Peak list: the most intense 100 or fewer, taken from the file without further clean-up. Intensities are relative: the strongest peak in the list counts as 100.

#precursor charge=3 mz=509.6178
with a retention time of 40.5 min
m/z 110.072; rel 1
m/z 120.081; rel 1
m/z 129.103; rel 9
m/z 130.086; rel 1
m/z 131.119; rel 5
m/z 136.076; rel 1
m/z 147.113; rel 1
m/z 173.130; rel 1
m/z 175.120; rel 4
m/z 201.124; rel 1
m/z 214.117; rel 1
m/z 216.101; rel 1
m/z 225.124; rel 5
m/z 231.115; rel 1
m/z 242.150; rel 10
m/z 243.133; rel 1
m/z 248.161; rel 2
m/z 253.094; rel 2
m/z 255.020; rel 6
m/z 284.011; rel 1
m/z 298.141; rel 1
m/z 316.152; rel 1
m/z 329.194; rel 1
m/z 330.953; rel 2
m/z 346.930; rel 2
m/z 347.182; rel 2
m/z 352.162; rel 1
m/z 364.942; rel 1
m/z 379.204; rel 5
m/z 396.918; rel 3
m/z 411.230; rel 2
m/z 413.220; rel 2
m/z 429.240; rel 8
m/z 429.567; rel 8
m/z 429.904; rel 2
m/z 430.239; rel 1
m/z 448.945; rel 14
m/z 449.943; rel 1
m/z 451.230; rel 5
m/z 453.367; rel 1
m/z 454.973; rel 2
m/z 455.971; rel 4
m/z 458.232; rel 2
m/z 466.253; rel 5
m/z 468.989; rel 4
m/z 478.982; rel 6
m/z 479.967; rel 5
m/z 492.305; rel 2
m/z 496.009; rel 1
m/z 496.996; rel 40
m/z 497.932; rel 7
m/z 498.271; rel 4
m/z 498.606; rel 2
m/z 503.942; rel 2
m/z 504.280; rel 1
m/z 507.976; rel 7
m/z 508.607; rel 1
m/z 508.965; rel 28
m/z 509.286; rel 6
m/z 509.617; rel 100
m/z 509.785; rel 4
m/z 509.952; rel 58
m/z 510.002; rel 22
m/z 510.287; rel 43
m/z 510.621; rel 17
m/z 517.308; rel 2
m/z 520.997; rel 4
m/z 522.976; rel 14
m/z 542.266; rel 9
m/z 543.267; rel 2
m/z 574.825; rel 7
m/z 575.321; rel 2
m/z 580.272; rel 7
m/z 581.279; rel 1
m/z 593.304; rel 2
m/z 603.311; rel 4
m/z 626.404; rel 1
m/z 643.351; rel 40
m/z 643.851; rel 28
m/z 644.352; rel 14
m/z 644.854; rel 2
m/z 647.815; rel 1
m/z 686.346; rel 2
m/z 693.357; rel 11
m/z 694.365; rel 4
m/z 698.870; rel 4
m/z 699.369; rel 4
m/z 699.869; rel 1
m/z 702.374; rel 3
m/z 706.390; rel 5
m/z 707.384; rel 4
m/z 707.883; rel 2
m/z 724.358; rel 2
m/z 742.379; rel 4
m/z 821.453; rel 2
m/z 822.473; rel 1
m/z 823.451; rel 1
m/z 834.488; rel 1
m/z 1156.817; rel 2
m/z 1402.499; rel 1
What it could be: {"LQHDVLKLEFER": 0.99}
Formula: C69H111N19O20 | Theoretical neutral mass: 1525.8253 Da | Precursor error: +4.1 ppm | Source protein: Calcium uptake protein 1, mitochondrial (MICU1, Q9BPX6) | Protein positions: 303-314 | Neutral mass: 1525.832 Da
Fragment ions: 509.617 -> parent(3+), 509.952 -> parent(3+) iso1, 510.287 -> parent(3+) iso2, 643.351 -> y10(2+), 643.851 -> y10(2+) iso1, 510.621 -> parent(3+) iso3, 644.352 -> y10(2+) iso2, 693.357 -> y5, 242.150 -> b2, 574.825 -> y9(2+), 580.272 -> y4, 706.390 -> b6, 451.230 -> y3, 225.124 -> b2-NH3, 379.204 -> b3, 175.120 -> y1, 698.870 -> y11-NH3(2+), 707.384 -> y11(2+), 694.365 -> y5 iso1, 699.369 -> y11-NH3(2+) iso1, 575.321 -> y9(2+) iso1, 821.453 -> y6, 347.182 -> y5(2+), 593.304 -> b5, 517.308 -> y8(2+), 411.230 -> y6(2+), 503.942 -> parent-NH3(3+), 707.883 -> y11(2+) iso1, 644.854 -> y10(2+) iso3, 110.072 -> imm H, 699.869 -> y11-NH3(2+) iso2, 504.280 -> parent-NH3(3+) iso1, 834.488 -> b7, 581.279 -> y4 iso1, 120.081 -> imm F, 352.162 -> int HDV

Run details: Taxonomy: Homo sapiens. Protease used: trypsin. The method of fragmentation was HCD.